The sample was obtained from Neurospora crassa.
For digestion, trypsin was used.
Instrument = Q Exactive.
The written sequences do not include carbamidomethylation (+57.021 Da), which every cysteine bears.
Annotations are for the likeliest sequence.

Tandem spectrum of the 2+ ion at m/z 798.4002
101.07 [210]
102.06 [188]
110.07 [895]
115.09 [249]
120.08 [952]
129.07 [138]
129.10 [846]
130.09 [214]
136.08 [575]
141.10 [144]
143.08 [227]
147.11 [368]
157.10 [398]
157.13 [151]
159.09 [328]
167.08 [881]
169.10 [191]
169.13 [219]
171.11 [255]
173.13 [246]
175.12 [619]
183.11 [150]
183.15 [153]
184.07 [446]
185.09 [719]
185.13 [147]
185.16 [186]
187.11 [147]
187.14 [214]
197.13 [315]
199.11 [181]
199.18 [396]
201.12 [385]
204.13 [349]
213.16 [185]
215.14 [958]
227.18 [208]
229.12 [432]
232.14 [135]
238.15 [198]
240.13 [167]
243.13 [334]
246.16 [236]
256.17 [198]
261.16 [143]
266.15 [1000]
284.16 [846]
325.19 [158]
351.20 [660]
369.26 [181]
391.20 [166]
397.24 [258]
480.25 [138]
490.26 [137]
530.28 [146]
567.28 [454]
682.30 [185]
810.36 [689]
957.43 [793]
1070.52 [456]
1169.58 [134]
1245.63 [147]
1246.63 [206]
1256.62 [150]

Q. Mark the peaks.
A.
147.11 → y1 +K
204.13 → y2 +G
351.20 → y3 +F
480.25 → y4 +E
567.28 → y5 +S
682.30 → y6 +D
810.36 → y8 +GA
957.43 → y9 +F
1070.52 → y10 +L
1169.58 → y11 +V
1256.62 → y12 +S
243.13 → b2 +EL
129.10 → y1-H2O
130.09 → y1-NH3
187.11 → y2-NH3
102.06 → a1
215.14 → a2
266.15 → int PSV-H2O
284.16 → int PSV
397.24 → int LPSV
120.08 → imm F

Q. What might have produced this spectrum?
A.
1. ELPSVLFGADSEFGK (confident, 99%)